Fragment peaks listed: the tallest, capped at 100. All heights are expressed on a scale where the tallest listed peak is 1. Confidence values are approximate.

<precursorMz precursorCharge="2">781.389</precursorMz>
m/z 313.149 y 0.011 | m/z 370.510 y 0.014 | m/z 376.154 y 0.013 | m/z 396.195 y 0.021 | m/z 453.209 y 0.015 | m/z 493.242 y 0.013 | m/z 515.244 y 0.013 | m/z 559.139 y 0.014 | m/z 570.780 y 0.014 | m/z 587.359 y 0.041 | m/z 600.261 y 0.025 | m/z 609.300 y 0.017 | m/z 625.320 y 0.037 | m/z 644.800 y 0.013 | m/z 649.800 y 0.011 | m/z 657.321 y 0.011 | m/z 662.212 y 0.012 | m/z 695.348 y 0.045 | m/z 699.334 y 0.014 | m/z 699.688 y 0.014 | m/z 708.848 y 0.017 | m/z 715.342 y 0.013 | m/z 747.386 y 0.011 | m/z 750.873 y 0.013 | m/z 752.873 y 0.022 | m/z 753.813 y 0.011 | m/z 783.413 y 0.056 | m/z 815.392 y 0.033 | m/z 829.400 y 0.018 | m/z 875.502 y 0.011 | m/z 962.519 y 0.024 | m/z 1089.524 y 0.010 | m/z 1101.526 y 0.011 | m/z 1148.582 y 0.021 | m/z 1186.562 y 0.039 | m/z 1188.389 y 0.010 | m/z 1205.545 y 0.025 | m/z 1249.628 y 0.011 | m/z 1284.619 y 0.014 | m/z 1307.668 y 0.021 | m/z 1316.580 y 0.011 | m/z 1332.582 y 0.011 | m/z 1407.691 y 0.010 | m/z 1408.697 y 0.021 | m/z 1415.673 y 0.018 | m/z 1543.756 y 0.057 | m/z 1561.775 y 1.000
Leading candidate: GPTGTGESKC(cam)PLMVK [high, 99%]
Formula: C65H112N18O22S2
Bonds covered: 9 of 14
Protein's organism: Homo sapiens
Cleavage: one end was not made by the enzyme
Order taken from the database: T3-G4, G6-E7, S8-K9, P11-M13
Explained peaks:
| m/z | ion |
|---|---|
| 587.359 | y5 |
| 747.386 | y6 |
| 962.519 | y8 |
| 1148.582 | y10 |
| 1249.628 | y11 |
| 625.320 | y11 2+ |
| 1407.691 | y13 |
| 752.873 | y14 2+ |
| 313.149 | b4 |
| 600.261 | b7 |
| 815.392 | b9 |
| 1316.580 | b13 |
| 1415.673 | b14 |
| 695.348 | y13-H2O 2+ |
| 396.195 | b5-H2O |
| 453.209 | b6-H2O |
| 649.800 | b13-H2O 2+ |
| 699.334 | b14-H2O 2+ |
| 1561.775 | precursor |

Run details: Origin (species): Homo sapiens. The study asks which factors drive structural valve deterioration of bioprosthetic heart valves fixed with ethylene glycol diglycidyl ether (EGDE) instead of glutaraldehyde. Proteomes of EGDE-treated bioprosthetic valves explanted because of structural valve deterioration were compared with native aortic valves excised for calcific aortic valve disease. Protease used: trypsin. The instrument was maXis.